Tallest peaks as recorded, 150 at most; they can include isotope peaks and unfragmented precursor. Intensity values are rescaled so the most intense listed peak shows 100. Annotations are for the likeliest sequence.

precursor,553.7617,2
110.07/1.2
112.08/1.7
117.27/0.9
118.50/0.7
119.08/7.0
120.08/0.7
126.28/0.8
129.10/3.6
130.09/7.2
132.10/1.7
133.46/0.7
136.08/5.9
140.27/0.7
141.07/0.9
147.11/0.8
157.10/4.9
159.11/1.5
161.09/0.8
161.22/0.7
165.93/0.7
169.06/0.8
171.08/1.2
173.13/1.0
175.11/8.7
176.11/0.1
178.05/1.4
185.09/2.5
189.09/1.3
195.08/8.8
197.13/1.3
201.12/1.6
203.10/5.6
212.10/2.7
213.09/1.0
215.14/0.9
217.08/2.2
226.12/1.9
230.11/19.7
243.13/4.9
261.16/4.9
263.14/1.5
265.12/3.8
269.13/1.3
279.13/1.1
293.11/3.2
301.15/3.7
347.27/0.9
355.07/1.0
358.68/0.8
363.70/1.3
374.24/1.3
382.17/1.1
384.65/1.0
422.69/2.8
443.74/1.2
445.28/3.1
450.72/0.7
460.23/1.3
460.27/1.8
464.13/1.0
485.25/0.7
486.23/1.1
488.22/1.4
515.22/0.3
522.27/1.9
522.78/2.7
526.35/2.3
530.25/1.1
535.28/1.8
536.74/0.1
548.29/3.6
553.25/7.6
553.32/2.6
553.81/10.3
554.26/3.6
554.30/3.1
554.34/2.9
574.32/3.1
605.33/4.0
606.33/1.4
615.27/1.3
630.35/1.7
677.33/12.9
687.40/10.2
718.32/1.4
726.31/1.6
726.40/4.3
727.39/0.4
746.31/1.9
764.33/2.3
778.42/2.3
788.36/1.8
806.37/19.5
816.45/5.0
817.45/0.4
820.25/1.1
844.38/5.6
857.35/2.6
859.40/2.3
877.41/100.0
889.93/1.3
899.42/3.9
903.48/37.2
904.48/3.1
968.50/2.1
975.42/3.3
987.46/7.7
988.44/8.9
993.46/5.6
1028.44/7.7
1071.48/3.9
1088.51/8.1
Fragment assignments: 132.10 = y1 +I; 263.14 = y2 +M; 548.29 = y4 +RE; 677.33 = y5 +E; 806.37 = y6 +E; 877.41 = y7 +A; 230.11 = b2 +TQ; 301.15 = b3 +A; 844.38 = b7; 422.69 = b7++; 975.42 = b8 +M; 488.22 = b8++; 788.36 = y6-H2O; 859.40 = y7-H2O; 987.46 = y8-H2O; 988.44 = y8-NH3; 212.10 = b2-H2O; 213.09 = b2-NH3; 486.23 = AEER internal
Best candidate: TQAEEREMI 99%
Calculated monoisotopic mass: 1105.5074 Da | Precursor error: +1.3 ppm | Share of listed intensity explained: 42% | Protein: AP-1 complex subunit gamma-1 (AP1G1, O43747) | Location: 19-27 | Protein's organism: Homo sapiens | Observed mass: 1105.509 Da | Order not fixed by the main ion series: T1-Q2, R6-E7
Likely interfering peptide: TTSELEAINK (2+, m/z 553.29): 147.11 = y1; 203.10 = b2; 261.16 = y2; 374.24 = y3; 445.28 = y4; 574.32 = y5; 687.40 = y6; 816.45 = y7; 903.48 = y8

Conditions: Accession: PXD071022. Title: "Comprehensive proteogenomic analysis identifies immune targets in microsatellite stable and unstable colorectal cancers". The analysed material came from Homo sapiens. The sample: material: primary tumor tissue (colon); clinical group: colorectal adenocarcinoma; extract: HLA class I peptides (W6/32 immunoprecipitation). The workflow contained no protease digestion step. Instrument: Orbitrap Ascend.